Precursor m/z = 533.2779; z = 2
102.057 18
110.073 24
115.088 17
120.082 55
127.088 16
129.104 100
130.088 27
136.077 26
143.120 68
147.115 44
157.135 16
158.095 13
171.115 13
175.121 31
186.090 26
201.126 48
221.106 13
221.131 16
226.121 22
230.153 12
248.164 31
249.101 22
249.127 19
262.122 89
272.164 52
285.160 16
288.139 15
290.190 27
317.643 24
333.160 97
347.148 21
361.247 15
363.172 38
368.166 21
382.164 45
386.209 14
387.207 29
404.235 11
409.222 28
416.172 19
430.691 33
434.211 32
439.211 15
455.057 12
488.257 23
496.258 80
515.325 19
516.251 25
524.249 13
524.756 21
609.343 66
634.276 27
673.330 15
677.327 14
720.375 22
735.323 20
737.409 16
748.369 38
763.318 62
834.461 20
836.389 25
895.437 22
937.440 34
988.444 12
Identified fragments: 147.115 y1 +K | 673.330 y5 | 836.389 y6 +Y | 937.440 y7 +T | 230.153 b2 +KT | 129.104 y1-H2O | 130.088 y1-NH3 | 524.756 precursor-NH3 2+ | 102.057 imm(E) | 120.082 imm(F) | 136.077 imm(Y)
Top candidate: KTYFSYEK
Posterior probability: 90%
Modified residues: none | Calculated mass: 1064.5179 Da | Precursor error: +21.9 ppm | Bond coverage: 4 of 7 | Measured neutral mass: 1064.541 Da | Residues whose order the peaks leave open: F4-E7

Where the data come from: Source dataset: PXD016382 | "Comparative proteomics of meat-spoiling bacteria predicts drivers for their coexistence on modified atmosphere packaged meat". Experimental condition: material: bacterial cells; medium: meat simulation medium; time: exponential growth phase. Proteins were digested with trypsin. Spectra were recorded on Q Exactive HF-X using HCD fragmentation.